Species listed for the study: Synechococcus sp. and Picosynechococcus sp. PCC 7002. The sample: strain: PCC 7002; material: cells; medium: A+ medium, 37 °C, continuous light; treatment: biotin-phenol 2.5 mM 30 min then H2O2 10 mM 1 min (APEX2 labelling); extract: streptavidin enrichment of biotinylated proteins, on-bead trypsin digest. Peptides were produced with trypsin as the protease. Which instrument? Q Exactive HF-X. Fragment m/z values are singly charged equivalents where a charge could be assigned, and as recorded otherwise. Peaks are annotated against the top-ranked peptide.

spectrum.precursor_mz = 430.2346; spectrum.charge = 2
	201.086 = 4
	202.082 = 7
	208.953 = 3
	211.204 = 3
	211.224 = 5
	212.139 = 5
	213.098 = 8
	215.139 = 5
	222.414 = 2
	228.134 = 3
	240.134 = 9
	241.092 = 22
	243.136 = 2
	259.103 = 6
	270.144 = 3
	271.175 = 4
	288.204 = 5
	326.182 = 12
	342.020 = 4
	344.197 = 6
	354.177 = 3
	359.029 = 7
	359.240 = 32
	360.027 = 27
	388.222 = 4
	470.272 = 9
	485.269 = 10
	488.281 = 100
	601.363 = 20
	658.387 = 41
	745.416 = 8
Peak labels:
- 288.204: y(2) +LR
- 359.240: y(3) +A
- 488.281: y(4) +E
- 601.363: y(5) +I
- 658.387: y(6) +G
- 745.416: y(7) +S
- 202.082: b(3) +GGS
- 259.103: b(4) +G
- 271.175: y(2)-NH3
- 470.272: y(4)-H2O
- 241.092: b(4)-H2O
- 354.177: b(5)-H2O
- 201.086: internal-EA
- 215.139: internal-IE-CO
- 243.136: internal-IE
Candidates, best first:
1) GGSGIEALR 0.99
Modified residues: none; Formula: C35H62N12O13; Calculated mass: 858.4559 Da; Precursor error: -1.5 ppm; Intensity explained: 71%; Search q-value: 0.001; Source protein: Small ribosomal subunit protein uS3 (rpsC, B1XJT3); Position in protein: 80-88